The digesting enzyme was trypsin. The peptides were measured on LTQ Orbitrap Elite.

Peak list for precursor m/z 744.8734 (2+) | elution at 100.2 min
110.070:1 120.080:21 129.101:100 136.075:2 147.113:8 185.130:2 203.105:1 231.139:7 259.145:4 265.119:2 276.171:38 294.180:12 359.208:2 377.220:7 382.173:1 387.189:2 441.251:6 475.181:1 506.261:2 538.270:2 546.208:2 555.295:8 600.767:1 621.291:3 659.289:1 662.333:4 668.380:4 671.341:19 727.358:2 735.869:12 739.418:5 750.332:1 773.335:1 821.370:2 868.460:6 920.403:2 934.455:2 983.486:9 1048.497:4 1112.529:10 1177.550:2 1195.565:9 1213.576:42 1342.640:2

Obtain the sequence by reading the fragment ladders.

The neutral mass is 1487.732 Da for the 2+ precursor at m/z 744.8734.

Reading the y ions from the C-terminus, with water plus a proton (19.018) as the start:
y1 147.113: +128.095 = K
y2 294.180: +147.067 = F
y3 441.251: +147.071 = F
y4 555.295: +114.044 = N
y5 668.380: +113.085 = L/I
y6 739.418: +71.038 = A
y7 868.460: +129.042 = E
y8 983.486: +115.026 = D
y9 1112.529: +129.043 = E
y10 1213.576: +101.047 = T
From the last y ion to the intact peptide (MH+): 275.16 = a gap consistent with F + K

From a start of one proton (1.007), the b ions read from the N-terminal end:
b2 276.171: +275.164 = a gap consistent with F + K
b3 377.220: +101.049 = T
b4 506.261: +129.041 = E
b5 621.291: +115.030 = D
b6 750.332: +129.041 = E
b7 821.370: +71.038 = A
b8 934.455: +113.085 = L/I
b9 1048.497: +114.042 = N
b10 1195.565: +147.068 = F
b11 1342.640: +147.075 = F
Interval from the last b ion to the full peptide (MH+ less H2O): 128.09 = K

So far the sequence reads [gap 275.164]TEDEALNFFK, with masses in place of the unread parts. Read L as L or I.

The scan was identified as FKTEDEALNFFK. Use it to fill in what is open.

- FK: calculated 275.163, observed 275.164
Its calculated mass is 1487.730 Da, and the precursor gives 1487.732.

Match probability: 99%
Explained peaks: 129.101 y1-H2O, 1213.576 y10, 276.171 b2, 120.080 imm. F, 671.341 y11^2, 735.869 parent-H2O^2, 294.180 y2, 1112.529 y9, 1195.565 b10, 983.486 y8, 147.113 y1, 555.295 y4, 377.220 b3, 868.460 y7, 441.251 y3, 739.418 y6, 259.145 b2-NH3, 1048.497 b9, 668.380 y5, 662.333 y11-H2O^2, 621.291 b5, 934.455 b8, 506.261 b4, 359.208 b3-H2O, 185.130 int(AL), 1177.550 b10-H2O, 821.370 b7, 1342.640 b11, 538.270 y4-NH3, 750.332 b6